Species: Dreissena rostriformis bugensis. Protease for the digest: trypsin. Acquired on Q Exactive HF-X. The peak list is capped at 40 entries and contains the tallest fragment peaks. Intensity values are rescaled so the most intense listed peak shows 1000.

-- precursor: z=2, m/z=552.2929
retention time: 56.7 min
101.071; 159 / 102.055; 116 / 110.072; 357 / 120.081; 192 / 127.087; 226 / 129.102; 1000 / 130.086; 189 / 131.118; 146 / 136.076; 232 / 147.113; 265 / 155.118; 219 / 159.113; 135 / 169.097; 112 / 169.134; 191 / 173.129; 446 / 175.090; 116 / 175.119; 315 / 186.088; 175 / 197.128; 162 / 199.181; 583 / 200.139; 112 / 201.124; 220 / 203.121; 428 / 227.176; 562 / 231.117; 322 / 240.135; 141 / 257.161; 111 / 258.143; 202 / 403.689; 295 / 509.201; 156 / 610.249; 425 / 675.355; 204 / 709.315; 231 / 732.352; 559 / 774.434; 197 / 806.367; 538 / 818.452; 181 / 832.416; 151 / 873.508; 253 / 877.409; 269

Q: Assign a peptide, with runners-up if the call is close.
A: LLAPVTSC(cam)DK [99%]

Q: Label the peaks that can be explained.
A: 129.102 is y1-H2O; 130.086 is y1-NH3; 147.113 is y1; 199.181 is a2; 227.176 is b2; 403.689 is y7^2+; 509.201 is y4; 610.249 is y5; 709.315 is y6; 806.367 is y7; 877.409 is y8